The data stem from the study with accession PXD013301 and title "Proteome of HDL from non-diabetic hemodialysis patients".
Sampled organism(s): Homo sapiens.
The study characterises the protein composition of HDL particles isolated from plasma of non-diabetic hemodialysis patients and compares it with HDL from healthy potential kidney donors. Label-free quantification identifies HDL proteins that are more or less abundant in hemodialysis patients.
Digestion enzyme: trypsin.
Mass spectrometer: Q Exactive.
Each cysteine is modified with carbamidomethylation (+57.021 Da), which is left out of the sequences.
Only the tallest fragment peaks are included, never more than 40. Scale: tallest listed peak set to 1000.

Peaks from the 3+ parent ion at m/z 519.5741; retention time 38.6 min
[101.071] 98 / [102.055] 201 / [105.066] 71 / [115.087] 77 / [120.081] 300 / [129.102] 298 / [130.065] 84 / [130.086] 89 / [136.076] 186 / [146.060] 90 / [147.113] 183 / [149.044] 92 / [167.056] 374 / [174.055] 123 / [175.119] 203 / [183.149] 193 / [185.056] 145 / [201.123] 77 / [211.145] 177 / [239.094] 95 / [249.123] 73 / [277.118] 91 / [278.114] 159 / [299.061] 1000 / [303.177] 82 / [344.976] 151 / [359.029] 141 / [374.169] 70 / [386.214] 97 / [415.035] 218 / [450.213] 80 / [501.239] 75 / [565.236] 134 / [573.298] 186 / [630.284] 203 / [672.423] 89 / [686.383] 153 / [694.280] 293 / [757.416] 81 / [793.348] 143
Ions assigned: 175.119 y1 +R; 303.177 y2 +Q; 450.213 y3 +M(ox); 565.236 y4 +D; 694.280 y5 +E; 793.348 y6 +V; 278.114 b2 +SW(kyn); 386.214 y3-CH4SO; 501.239 y4-CH4SO; 630.284 y5-CH4SO; 374.169 internal-FEP; 101.071 Q immonium; 102.055 E immonium; 120.081 F immonium
Putative peptide: SW(kyn)FEPLVEDM(ox)QR
Match confidence: probable, 85%
Chemical formula: C68H101N17O23S; Calculated mass: 1555.6977 Da; Matched intensity: 32%; Backbone bonds with an ion: 7 of 11; Protein: Apolipoprotein E (APOE, P02649); Measured neutral mass: 1555.700 Da; Order not shown by the fragments: S1-W2, F3-L6